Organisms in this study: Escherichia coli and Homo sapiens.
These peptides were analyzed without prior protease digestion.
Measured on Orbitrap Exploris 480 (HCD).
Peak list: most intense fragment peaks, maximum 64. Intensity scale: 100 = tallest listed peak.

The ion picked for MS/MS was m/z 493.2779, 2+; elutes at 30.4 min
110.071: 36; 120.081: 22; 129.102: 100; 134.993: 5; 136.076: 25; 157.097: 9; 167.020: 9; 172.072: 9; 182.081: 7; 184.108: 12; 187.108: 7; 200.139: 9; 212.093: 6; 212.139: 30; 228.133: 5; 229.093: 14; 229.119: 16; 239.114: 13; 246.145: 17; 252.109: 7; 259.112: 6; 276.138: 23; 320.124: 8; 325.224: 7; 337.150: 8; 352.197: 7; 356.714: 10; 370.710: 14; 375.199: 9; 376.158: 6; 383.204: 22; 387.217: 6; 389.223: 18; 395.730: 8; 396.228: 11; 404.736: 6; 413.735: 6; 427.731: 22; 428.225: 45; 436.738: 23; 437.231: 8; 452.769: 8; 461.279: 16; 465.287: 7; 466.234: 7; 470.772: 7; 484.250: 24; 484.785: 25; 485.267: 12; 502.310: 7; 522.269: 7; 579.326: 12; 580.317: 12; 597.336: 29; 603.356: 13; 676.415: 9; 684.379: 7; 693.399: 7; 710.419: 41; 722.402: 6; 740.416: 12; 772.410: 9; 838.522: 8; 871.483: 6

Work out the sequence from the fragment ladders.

In neutral form, the 2+ precursor at m/z 493.2779 has a mass of 984.541 Da.

y series read C-terminus first; origin at water plus a proton (19.018):
y2 246.145: +227.127 = a gap that fits A + R, or L/I + N, or Q + V (order open)
y3 383.204: +137.059 = H
y4 484.250: +101.046 = T
y5 597.336: +113.086 = L/I
y6 710.419: +113.083 = L/I
y7 838.522: +128.103 = K
The gap from the last y ion to the whole peptide (MH+) is 147.03, which corresponds to M(+15.99)

In the b series, reading runs from the N-terminus and begins at a proton (1.007):
b2 276.138: +275.131 = a gap that fits F + Q, or K + M(+15.99) (order open)
b3 389.223: +113.085 = L/I
b4 502.310: +113.087 = L/I
b5 603.356: +101.046 = T
b6 740.416: +137.060 = H
From the last b ion to the whole peptide (MH+ - H2O): 227.12 = a gap that fits A + R, or L/I + N, or Q + V (order open)

That gives M[Oxidation]KLLTH[227.127]; these steps do not settle the rest. Any L could be I.

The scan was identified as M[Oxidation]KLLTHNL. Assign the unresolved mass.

The gap of 227.127 is NL, calculated 227.127.
The peptide's calculated mass is 984.543 Da.

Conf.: confident
Matched peaks: 710.42 is y6 | 110.07 is immonium H | 212.14 is b2-CH4SO | 597.34 is y5 | 484.25 is y4 | 276.14 is b2 | 383.20 is y3 | 427.73 is b7(2+) | 389.22 is b3 | 246.15 is y2 | 229.12 is y2-NH3 | 461.28 is p-CH4SO(2+) | 370.71 is b6(2+) | 603.36 is b5 | 579.33 is y5-H2O | 740.42 is b6 | 676.42 is b6-CH4SO | 838.52 is y7 | 693.40 is y6-NH3 | 502.31 is b4 | 352.20 is int. LTH | 325.22 is b3-CH4SO | 259.11 is b2-NH3 | 722.40 is b6-H2O | 228.13 is y2-H2O